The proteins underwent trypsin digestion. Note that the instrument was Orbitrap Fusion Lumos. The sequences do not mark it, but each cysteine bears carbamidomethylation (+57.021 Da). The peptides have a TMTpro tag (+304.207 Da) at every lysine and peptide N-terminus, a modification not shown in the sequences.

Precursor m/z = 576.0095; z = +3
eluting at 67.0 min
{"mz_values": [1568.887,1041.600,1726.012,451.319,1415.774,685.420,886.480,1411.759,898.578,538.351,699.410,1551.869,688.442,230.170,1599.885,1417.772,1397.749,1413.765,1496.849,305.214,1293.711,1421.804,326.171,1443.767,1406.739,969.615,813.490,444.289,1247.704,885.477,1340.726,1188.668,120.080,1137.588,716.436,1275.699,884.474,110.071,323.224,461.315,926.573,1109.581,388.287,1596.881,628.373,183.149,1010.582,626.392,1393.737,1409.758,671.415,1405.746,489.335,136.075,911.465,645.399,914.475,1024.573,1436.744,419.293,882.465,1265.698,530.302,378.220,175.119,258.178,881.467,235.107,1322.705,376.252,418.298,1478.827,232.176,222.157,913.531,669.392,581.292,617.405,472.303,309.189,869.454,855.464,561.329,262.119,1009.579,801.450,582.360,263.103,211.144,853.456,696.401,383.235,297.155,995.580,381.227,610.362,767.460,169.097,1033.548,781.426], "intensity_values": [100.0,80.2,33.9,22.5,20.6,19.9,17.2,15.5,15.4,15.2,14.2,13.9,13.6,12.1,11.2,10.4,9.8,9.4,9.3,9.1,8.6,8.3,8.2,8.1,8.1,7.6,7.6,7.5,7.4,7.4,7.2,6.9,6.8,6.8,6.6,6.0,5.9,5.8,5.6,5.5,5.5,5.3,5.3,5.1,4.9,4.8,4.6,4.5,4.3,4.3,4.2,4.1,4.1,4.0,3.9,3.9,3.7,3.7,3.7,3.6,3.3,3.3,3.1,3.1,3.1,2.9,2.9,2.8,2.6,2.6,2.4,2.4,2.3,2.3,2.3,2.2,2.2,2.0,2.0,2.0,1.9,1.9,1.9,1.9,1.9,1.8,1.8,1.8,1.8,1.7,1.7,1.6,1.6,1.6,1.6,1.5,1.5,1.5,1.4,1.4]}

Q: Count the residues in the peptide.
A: 10 residues long.

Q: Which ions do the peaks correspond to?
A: imm. F (120.080) | whole tag (305.214) | int. PID (326.171) | y1 (451.319) | b1 (461.315) | y2 (538.351) | int. PSAPID (581.292) | a3 (617.405) | b3-NH3 (628.373) | b3 (645.399) | y3 (685.420) | a4 (688.442) | b4-NH3 (699.410) | b4 (716.436) | b5 (813.490) | a6 (898.578) | y5 (913.531) | b6 (926.573) | y6 (1010.582) | b7-NH3 (1024.573) | b7 (1041.600) | b8 (1188.668) | y9-H2O (1247.704) | y9 (1265.698) | b9 (1275.699) | p (1726.012)

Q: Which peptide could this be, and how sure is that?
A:
- RPSAPIDFSK (almost certain)